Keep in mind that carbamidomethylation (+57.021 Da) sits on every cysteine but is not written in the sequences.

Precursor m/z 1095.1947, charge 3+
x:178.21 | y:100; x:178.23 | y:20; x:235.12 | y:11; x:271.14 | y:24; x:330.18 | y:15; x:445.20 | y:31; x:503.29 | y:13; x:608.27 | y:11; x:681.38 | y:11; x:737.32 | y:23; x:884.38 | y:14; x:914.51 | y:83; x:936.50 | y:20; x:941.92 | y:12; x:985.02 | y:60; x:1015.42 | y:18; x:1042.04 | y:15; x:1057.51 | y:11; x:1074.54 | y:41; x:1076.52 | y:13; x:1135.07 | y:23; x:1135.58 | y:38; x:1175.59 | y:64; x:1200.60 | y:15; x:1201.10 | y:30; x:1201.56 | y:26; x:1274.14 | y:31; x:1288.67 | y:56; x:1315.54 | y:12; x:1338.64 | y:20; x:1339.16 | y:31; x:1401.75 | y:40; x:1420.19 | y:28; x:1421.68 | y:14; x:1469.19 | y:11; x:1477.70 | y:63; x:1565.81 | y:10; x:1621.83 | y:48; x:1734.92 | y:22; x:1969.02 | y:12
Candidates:
- SK[GG]DYEFMWNPHLGYILTCPSNLGTGLR [very strong]
PTMs: a diglycine remnant of ubiquitin on K2
Molecular formula: C147H219N39O43S2
Calculated monoisotopic mass: 3282.5590 Da
Intensity explained: 77%
Bonds covered: 17 of 26
Species: Homo sapiens
Observed mass: 3282.562 Da
Residues whose order the peaks leave open: S1-K2, G13-Y14, P19-L22, G23-R27
Ions assigned: int(PH) 235.12, b2 330.18, b3 445.20, y5 503.29, b4 608.27, int(PHLGYI) 681.38, b5 737.32, b6 884.38, y9 914.51, y17++ 936.50, b14++ 941.92, y18++ 985.02, b7 1015.42, y19++ 1042.04, y10-NH3 1057.51, y10 1074.54, y20++ 1135.07, y20++ iso1 1135.58, y11 1175.59, y21++ 1200.60, y21++ iso1 1201.10, y22++ 1274.14, y12 1288.67, b9 1315.54, y13 1401.75, y24++ 1420.19, y25-NH3++ 1469.19, y25++ 1477.70, y15 1621.83, y16 1734.92, y18 1969.02

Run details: Sample source (organism): Homo sapiens. Recorded for this sample: strain: HEK293T; material: cells; genotype: mysterin RING finger mutant (H4014N) overexpression; extract: K-ε-GG ubiquitin remnant peptide enrichment. Digestion was done with trypsin. Fragmentation was carried out by HCD, with Orbitrap Fusion Lumos as the instrument.